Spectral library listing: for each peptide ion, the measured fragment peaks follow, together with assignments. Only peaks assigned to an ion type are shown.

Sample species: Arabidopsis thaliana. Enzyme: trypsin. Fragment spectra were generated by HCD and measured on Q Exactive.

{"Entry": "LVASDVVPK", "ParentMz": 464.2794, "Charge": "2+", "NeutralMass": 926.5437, "mz_array": [70.066, 72.082, 84.081, 86.097, 129.102, 147.113, 185.165, 213.160, 226.155, 244.165, 343.234, 373.171, 644.358, 715.398], "intensity_array": [0.620, 0.524, 0.125, 1.000, 0.149, 0.122, 0.642, 0.192, 0.073, 0.526, 0.075, 0.140, 0.066, 0.265], "assignment": ["imm(P)", "imm(V)", "imm(K-NH3)", "imm(L/I)", "y(1)-H2O", "y(1)", "a(2)", "b(2)", "y(2)-H2O", "y(2)", "y(3)", "int VASD", "y(6)", "y(7)"]}
Confidence: near certain

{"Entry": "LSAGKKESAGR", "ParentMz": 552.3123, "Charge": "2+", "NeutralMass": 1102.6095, "mz_array": [84.082, 86.097, 173.129, 175.119, 183.113, 186.124, 201.124, 254.150, 257.160, 329.183, 344.194, 388.225, 390.212, 416.737, 452.254, 487.262, 495.770, 519.253, 543.308, 585.374, 647.348, 714.413, 775.440, 832.463, 903.497, 990.535], "intensity_array": [0.048, 0.181, 0.138, 0.092, 0.082, 0.273, 0.155, 0.126, 0.048, 0.047, 0.025, 0.093, 0.173, 0.325, 0.836, 0.026, 1.000, 0.398, 0.399, 0.043, 0.636, 0.034, 0.104, 0.231, 0.184, 0.039], "assignment": ["imm(K-NH3)", "imm(L/I)", "a(2)", "y(1)", "b(2)-H2O", "int GK", "b(2)", "b(3)-H2O", "int AGK", "b(4)", "int SAGK", "y(7)^2", "y(4)", "y(8)^2", "y(9)^2", "y(10)-NH3^2", "y(10)^2", "y(5)", "prec-H2O^2", "b(6)", "y(6)", "b(7)", "y(7)", "y(8)", "y(9)", "y(10)"]}
Confidence: near certain

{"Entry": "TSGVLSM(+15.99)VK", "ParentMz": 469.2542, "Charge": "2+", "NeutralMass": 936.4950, "mz_array": [72.081, 74.061, 84.081, 86.097, 129.102, 130.086, 145.060, 147.113, 157.097, 161.092, 171.076, 173.128, 189.087, 201.123, 228.098, 244.129, 246.108, 246.181, 348.158, 393.215, 416.249, 480.245, 529.333, 575.322, 593.332, 685.422, 692.399, 749.420, 772.455, 773.390, 836.454], "intensity_array": [0.631, 0.396, 0.154, 0.325, 0.386, 0.086, 0.100, 0.094, 0.052, 1.000, 0.177, 0.044, 0.567, 0.052, 0.384, 0.103, 0.322, 0.109, 0.036, 0.085, 0.120, 0.327, 0.320, 0.043, 0.583, 0.341, 0.047, 0.432, 0.089, 0.049, 0.085], "assignment": ["imm(V)", "a(1)", "imm(K-NH3)", "imm(L/I)", "y(1)-H2O", "y(1)-NH3", "int SG", "y(1)", "int GV", "a(2)", "b(2)-H2O", "int LS-CO", "b(2)", "int LS", "b(3)-H2O", "int SGV", "b(3)", "y(2)", "int LSM(+15.99)", "y(3)", "y(4)-CH4SO", "y(4)", "y(5)-CH4SO", "y(5)-H2O", "y(5)", "y(7)-CH4SO", "y(6)", "y(7)", "y(8)-CH4SO", "b(8)-H2O", "y(8)"]}
Confidence: near certain

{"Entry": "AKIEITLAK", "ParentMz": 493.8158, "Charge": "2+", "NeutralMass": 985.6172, "mz_array": [74.061, 84.081, 86.097, 129.102, 130.086, 147.113, 183.113, 200.139, 201.123, 218.150, 243.133, 313.221, 331.231, 432.280, 457.266, 458.300, 545.361, 674.403, 787.490], "intensity_array": [0.011, 0.129, 0.084, 1.000, 0.081, 0.087, 0.044, 0.203, 0.018, 0.033, 0.016, 0.054, 0.044, 0.050, 0.037, 0.088, 0.050, 0.134, 0.292], "assignment": ["imm(T)", "imm(K-NH3)", "imm(L/I)", "y(1)-H2O", "y(1)-NH3", "y(1)", "b(2)-NH3", "b(2)", "y(2)-NH3", "y(2)", "int IE", "b(3)", "y(3)", "y(4)", "int IEIT", "y(8)^2", "y(5)", "y(6)", "y(7)"]}
Confidence: near certain